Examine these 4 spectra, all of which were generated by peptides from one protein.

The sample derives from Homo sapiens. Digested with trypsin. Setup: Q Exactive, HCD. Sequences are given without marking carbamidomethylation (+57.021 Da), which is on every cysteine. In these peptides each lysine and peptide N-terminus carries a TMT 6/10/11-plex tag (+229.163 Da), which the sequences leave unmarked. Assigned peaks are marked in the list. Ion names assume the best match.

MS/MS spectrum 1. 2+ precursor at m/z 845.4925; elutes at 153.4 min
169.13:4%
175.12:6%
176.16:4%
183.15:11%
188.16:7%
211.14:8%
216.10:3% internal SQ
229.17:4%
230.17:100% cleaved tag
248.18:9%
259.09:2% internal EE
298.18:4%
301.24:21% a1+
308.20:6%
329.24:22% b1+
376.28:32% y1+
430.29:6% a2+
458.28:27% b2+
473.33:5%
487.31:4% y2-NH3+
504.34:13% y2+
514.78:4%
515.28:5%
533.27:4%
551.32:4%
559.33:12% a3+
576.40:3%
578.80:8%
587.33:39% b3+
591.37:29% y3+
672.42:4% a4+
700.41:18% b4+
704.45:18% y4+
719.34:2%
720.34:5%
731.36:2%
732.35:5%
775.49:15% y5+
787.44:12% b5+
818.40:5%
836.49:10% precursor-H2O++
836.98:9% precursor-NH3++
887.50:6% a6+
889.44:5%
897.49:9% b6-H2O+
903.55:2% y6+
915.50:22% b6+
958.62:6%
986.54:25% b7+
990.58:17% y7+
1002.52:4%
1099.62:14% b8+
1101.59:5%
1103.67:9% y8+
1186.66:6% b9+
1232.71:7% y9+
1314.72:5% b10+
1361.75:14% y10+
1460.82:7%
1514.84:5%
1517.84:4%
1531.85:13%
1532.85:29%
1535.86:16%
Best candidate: VEELSQALSQK [99%]

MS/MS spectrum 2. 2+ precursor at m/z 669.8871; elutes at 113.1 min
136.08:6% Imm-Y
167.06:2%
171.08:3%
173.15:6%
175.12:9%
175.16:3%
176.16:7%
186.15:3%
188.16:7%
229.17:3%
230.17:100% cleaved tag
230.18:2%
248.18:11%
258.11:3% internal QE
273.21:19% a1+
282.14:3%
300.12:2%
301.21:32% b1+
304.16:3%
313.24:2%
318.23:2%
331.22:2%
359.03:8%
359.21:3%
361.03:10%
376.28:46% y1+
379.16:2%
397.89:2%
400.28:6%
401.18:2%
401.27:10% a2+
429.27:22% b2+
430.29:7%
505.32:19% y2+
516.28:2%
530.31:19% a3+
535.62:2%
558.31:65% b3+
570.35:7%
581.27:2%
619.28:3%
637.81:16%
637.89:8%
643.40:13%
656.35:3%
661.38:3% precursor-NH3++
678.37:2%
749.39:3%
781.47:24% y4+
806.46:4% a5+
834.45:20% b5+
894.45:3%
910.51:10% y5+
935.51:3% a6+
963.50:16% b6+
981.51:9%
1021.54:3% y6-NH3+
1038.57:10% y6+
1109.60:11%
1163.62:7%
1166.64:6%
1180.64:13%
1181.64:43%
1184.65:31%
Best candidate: AQEIYEK [95%]

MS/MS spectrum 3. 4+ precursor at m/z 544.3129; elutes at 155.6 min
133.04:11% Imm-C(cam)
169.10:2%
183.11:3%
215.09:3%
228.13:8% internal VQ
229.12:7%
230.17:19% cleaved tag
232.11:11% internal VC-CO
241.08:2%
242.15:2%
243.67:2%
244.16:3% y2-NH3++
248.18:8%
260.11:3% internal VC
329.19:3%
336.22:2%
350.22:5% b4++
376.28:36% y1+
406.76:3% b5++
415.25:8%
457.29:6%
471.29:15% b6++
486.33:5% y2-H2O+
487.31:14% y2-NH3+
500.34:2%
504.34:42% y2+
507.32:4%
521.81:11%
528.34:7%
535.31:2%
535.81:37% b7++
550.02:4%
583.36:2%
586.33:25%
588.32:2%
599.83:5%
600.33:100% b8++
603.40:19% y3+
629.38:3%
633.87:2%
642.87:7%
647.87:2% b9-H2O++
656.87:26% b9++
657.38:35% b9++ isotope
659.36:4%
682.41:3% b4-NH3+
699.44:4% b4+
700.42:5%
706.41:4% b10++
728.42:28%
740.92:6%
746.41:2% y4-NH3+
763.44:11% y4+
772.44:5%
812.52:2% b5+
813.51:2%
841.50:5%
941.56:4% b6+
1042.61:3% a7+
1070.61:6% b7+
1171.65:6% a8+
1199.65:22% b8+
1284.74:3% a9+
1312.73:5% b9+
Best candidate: RIAELEEELVCVQK [99%]

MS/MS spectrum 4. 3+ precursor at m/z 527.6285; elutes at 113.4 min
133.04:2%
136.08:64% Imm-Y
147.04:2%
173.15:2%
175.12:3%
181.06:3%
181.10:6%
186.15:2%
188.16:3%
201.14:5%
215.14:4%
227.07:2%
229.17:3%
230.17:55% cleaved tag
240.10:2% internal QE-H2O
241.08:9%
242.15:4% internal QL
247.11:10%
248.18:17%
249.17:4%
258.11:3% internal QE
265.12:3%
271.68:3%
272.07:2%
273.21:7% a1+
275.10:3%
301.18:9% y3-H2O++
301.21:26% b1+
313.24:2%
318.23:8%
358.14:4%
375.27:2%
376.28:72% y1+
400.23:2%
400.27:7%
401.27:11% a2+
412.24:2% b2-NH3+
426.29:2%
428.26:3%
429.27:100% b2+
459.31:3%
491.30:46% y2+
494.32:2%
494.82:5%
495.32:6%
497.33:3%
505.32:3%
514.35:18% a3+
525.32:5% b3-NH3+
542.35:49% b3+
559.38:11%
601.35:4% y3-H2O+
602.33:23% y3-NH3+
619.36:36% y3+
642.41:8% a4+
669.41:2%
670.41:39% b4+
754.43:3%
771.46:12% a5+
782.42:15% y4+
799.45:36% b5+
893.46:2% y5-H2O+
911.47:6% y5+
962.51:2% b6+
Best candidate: AQLQEYQDK [99%]

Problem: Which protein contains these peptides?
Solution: Golgin subfamily B member 1 (GOLGB1, Q14789).